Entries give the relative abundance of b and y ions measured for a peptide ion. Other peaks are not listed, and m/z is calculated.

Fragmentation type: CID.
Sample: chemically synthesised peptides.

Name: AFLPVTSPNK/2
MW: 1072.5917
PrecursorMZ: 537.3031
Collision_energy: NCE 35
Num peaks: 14
219.113 38 b2+
261.156 2 y2+
273.648 5 y5++
332.197 46 b3+
358.208 2 y3+
428.250 39 y8++
445.241 24 y4+
501.785 34 y9++
528.318 45 b5+
629.366 71 b6+
742.409 94 y7+
813.451 7 b8+
855.493 100 y8+
927.493 13 b9+

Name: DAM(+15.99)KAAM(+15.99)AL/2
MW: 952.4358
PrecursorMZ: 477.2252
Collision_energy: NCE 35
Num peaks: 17
187.071 6 b2+
203.139 24 y2+
334.107 12 b3+
350.174 25 y3+
376.159 21 b7++
384.193 30 y7++
411.678 100 b8++
419.712 9 y8++
421.212 14 y4+
462.202 14 b4+
492.249 7 y5+
533.239 6 b5+
604.276 22 b6+
620.344 27 y6+
751.311 40 b7+
767.379 20 y7+
822.348 29 b8+

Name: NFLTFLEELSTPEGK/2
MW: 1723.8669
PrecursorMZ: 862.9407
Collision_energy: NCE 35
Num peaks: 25
262.119 6 b2+
375.203 11 b3+
430.230 74 y4+
476.250 5 b4+
495.243 5 y9++
531.277 82 y5+
551.785 2 y10++
618.309 70 y6+
623.319 7 b5+
625.319 20 y11++
731.393 100 y7+
732.385 38 y13++
736.403 14 b6+
805.919 13 y14++
989.479 24 y9+
994.488 19 b8+
1102.563 24 y10+
1107.572 49 b9+
1194.604 57 b10+
1249.631 21 y11+
1295.652 18 b11+
1350.679 27 y12+
1463.763 14 y13+
1521.747 5 b13+
1578.769 8 b14+

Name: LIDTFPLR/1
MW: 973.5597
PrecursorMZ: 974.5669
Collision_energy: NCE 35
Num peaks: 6
385.256 4 y3+
443.250 1 b4+
532.324 4 y4+
590.318 1 b5+
633.372 100 y5+
748.399 3 y6+

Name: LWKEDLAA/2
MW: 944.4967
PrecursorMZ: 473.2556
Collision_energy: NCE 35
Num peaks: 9
161.092 8 y2+
300.171 46 b2+
323.674 23 y6++
416.714 62 y7++
428.266 85 b3+
646.341 100 y6+
785.419 23 b6+
832.420 15 y7+
856.456 23 b7+

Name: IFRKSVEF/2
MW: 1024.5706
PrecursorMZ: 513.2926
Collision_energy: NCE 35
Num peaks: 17
166.086 13 y1+
261.160 4 b2+
295.129 6 y2+
316.698 2 b5++
366.232 7 b6++
394.197 3 y3+
417.261 8 b3+
430.753 100 b7++
456.751 11 y7++
481.229 37 y4+
545.356 15 b4+
609.324 8 y5+
632.388 9 b5+
731.456 47 b6+
765.425 11 y6+
860.499 18 b7+
912.494 4 y7+

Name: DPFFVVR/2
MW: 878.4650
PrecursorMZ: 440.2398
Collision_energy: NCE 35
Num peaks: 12
175.119 8 y1+
213.087 16 b2+
274.187 19 y2+
334.200 82 y5++
360.155 50 b3+
373.256 100 y3+
382.726 77 y6++
507.224 31 b4+
520.324 98 y4+
606.292 11 b5+
667.393 85 y5+
705.361 9 b6+

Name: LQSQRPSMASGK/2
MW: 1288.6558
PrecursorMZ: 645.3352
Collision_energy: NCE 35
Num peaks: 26
204.134 11 y2+
242.150 23 b2+
291.166 27 y3+
329.182 2 b3+
355.701 5 b6++
362.203 18 y4+
457.241 5 b4+
464.737 8 b8++
481.248 6 y9++
493.244 3 y5+
500.256 8 b9++
524.764 42 y10++
572.282 8 b11++
580.276 24 y6+
588.793 42 y11++
613.342 100 b5+
677.329 58 y7+
710.394 3 b6+
797.426 10 b7+
833.430 15 y8+
928.467 29 b8+
961.488 5 y9+
999.504 56 b9+
1048.520 73 y10+
1086.536 50 b10+
1143.557 45 b11+

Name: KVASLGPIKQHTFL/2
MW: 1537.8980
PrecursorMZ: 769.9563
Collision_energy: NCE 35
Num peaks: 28
299.208 3 b3+
380.218 2 y3+
386.240 3 b4+
492.287 1 y8++
499.324 20 b5+
511.821 1 b10++
517.277 9 y4+
520.798 3 y9++
556.345 9 b6+
577.340 1 y10++
580.351 16 b11++
620.856 5 y11++
630.875 44 b12++
645.336 3 y5+
656.375 15 y12++
704.409 100 b13++
705.909 19 y13++
773.430 1 y6+
894.577 11 b9+
983.567 20 y8+
1022.636 15 b10+
1040.589 36 y9+
1153.673 6 y10+
1159.695 8 b11+
1240.705 6 y11+
1260.742 1 b12+
1311.742 5 y12+
1410.810 2 y13+

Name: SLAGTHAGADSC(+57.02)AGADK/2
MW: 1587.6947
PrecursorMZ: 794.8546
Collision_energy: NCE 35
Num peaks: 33
272.160 2 b3+
333.177 4 y3+
390.198 4 y4+
412.166 1 y8++
430.230 1 b5+
461.235 8 y5+
564.741 2 b12++
567.289 10 b6+
580.243 20 y12++
621.266 6 y6+
630.767 4 y13++
638.326 30 b7+
659.278 14 y14++
695.347 100 b8+
708.298 44 y7+
721.802 3 b16++
751.339 10 y16++
766.384 22 b9+
823.325 22 y8+
881.411 38 b10+
894.362 8 y9+
951.384 95 y10+
968.443 2 b11+
1022.421 54 y11+
1128.474 6 b12+
1159.480 27 y12+
1199.511 6 b13+
1256.532 5 b14+
1260.527 5 y13+
1317.549 7 y14+
1327.570 12 b15+
1388.586 4 y15+
1442.596 17 b16+